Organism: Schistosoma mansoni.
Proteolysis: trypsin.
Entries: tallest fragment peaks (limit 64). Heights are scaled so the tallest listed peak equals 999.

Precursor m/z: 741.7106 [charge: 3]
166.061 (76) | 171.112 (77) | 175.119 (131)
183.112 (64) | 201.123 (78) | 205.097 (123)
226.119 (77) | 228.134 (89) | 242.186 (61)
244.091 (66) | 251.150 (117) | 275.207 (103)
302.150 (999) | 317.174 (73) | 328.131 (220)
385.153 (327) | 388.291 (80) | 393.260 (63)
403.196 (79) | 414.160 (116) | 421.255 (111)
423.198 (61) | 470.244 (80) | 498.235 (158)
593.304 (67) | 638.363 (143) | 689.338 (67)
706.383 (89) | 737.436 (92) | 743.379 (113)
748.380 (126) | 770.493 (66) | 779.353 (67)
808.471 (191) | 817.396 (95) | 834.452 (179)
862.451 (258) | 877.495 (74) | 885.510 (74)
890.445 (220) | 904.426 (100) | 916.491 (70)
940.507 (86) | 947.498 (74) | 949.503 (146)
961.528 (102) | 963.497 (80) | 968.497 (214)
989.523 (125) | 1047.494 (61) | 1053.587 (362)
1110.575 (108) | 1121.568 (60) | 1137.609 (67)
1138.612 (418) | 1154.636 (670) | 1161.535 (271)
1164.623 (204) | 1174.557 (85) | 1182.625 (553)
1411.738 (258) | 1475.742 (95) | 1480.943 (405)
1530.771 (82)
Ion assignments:
mz,ion
275.207,y2
328.131,b3
385.153,b4
388.291,y3
470.244,a5
498.235,b5
748.380,b7
949.503,y8
1161.535,b11
1411.738,y13-CH4SO
1475.742,y13
Best match: C(pyrocam)ALGIIHPNSDIDGM(ox)EILKK
Posterior probability: 0.35
Observed mass: 2222.110 Da